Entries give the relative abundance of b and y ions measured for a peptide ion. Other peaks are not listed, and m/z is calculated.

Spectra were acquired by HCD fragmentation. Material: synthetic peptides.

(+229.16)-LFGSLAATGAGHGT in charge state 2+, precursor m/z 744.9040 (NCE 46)
```
120.066 <0.02> y1
177.087 <0.02> y2
314.146 <0.23> y3
343.254 <0.76> b1
371.167 <0.07> y4
442.204 <0.03> y5
490.323 <0.27> b2
499.226 <0.04> y6
547.344 <0.34> b3
634.376 <1.00> b4
747.460 <0.77> b5
818.497 <0.63> b6
889.534 <0.27> b7
990.582 <0.09> b8
1047.604 <0.10> b9
1118.641 <0.04> b10
1175.662 <0.03> b11
```

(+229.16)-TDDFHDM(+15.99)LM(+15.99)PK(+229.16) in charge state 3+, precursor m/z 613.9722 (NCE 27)
```
310.686 <0.03> y3^2+
367.228 <0.02> y4^2+
376.276 <0.06> y1
423.203 <0.09> b5^2+
440.745 <0.03> y5^2+
446.245 <0.05> b2
473.328 <1.00> y2
480.717 <0.33> b6^2+
498.259 <0.03> y6^2+
554.234 <0.44> b7^2+
561.272 <0.47> b3
566.788 <0.05> y7^2+
610.776 <0.47> b8^2+
620.364 <0.18> y3
640.322 <0.42> y8^2+
684.294 <0.55> b9^2+
697.836 <0.03> y9^2+
708.340 <0.08> b4
733.448 <0.06> y4
845.399 <0.06> b5
880.483 <0.02> y5
995.510 <0.03> y6
```

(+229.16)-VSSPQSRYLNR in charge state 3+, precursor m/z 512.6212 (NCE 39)
```
175.119 <0.52> y1
289.162 <0.09> y2
329.239 <0.14> b1
361.209 <0.02> y5^2+
402.246 <0.13> y3
404.725 <0.05> y6^2+
416.271 <0.18> b2
468.754 <0.01> y7^2+
486.277 <0.26> b7^2+
503.303 <1.00> b3
517.281 <0.10> y8^2+
560.797 <0.06> y9^2+
565.309 <0.26> y4
567.809 <0.13> b8^2+
604.313 <0.23> y10^2+
624.351 <0.13> b9^2+
681.372 <0.38> b10^2+
728.414 <0.06> b5
815.446 <0.03> b6
1207.618 <0.01> y10
```

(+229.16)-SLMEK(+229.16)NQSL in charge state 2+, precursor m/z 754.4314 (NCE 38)
```
132.102 <0.04> y1
219.134 <0.03> y2
317.202 <0.95> b1
430.286 <0.78> b2
524.317 <0.43> b5^2+
561.327 <0.58> b3
581.339 <0.61> b6^2+
645.368 <1.00> b7^2+
688.884 <0.76> b8^2+
690.369 <0.69> b4
818.493 <0.49> y5
947.536 <0.29> y6
1078.576 <0.36> y7
1161.670 <0.06> b6
1191.661 <0.23> y8
```

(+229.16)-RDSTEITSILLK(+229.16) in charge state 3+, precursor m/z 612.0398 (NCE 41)
```
193.639 <0.02> b1^2+
251.153 <0.09> b2^2+
294.669 <0.02> b3^2+
345.193 <0.06> b4^2+
376.276 <0.89> y1
386.271 <0.04> b1
409.714 <0.85> b5^2+
466.256 <0.19> b6^2+
489.360 <1.00> y2
501.298 <0.04> b2
516.780 <0.20> b7^2+
560.296 <0.28> b8^2+
588.330 <0.02> b3
602.444 <0.70> y3
616.838 <0.05> b9^2+
673.380 <0.04> b10^2+
689.378 <0.03> b4
715.528 <0.14> y4
802.560 <0.15> y5
818.421 <0.32> b5
903.608 <0.07> y6
931.505 <0.07> b6
1032.552 <0.03> b7
1119.584 <0.10> b8
1232.668 <0.03> b9
1345.752 <0.01> b10
```

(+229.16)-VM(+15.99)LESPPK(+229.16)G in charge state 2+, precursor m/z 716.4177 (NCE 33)
```
329.239 <0.59> b1
433.297 <0.04> y2
476.274 <0.17> b2
530.350 <0.14> y3
589.358 <0.10> b3
627.403 <1.00> y4
678.902 <0.24> b8^2+
714.435 <0.59> y5
718.401 <0.29> b4
805.433 <0.32> b5
843.477 <0.19> y6
956.561 <0.13> y7
1103.597 <0.15> y8
```

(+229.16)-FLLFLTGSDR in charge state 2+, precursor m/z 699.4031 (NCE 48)
```
175.119 <1.00> y1
290.146 <0.07> y2
377.239 <0.93> b1
434.199 <0.10> y4
490.323 <0.73> b2
535.247 <0.09> y5
603.407 <0.66> b3
648.331 <0.07> y6
750.475 <0.24> b4
795.400 <0.07> y7
863.559 <0.03> b5
908.484 <0.05> y8
1021.568 <0.04> y9
1223.687 <0.02> b9
```